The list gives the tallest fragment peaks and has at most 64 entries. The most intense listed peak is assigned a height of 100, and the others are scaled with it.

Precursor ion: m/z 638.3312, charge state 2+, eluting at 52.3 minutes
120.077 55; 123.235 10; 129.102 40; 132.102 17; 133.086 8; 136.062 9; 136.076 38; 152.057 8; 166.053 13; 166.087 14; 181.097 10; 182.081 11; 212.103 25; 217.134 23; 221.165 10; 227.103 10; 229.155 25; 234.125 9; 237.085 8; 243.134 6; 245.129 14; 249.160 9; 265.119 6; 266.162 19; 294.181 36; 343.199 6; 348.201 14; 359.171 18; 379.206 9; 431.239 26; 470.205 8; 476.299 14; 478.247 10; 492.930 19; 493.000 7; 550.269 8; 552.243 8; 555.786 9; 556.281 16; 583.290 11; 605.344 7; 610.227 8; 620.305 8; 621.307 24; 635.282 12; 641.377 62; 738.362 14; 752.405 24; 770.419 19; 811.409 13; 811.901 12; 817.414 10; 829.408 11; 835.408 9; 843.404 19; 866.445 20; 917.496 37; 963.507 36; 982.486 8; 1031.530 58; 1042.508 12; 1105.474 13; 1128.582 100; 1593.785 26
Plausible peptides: {"FPNFEPLHKF": 0.99}
Calculated monoisotopic mass: 1274.6448 Da
Precursor error: +2.4 ppm
Matched intensity: 47%
Cleavages seen: 8 of 9
Protein: FERM, ARHGEF and pleckstrin domain-containing protein 1 (FARP1, Q9Y4F1)
Measured neutral mass: 1274.648 Da
Order not shown by the fragments: P6-L7
Peak assignments: 166.087 = y1, 212.103 = internal PN, 217.134 = a2, 227.103 = internal EP, 245.129 = b2, 266.162 = internal HK, 294.181 = y2, 348.201 = internal PLH, 359.171 = b3, 431.239 = y3, 476.299 = internal PLHK, 555.786 = b9(2+), 556.281 = y9-17(2+), 635.282 = b5, 641.377 = y5, 752.405 = y6-18, 770.419 = y6, 917.496 = y7, 982.486 = b8, 1031.530 = y8, 1128.582 = y9

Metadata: The sample under study is from Homo sapiens. Conditions of this sample: strain: C1R.B*35:01; material: B-lymphoblastoid cells; genotype: transfected with HLA-B*35:01; treatment: uninfected; extract: HLA class I peptides immunopurified with W6/32 antibody; fraction: pool 9. No enzymatic digestion preceded the measurement of these peptides. Acquisition instrument: Q Exactive.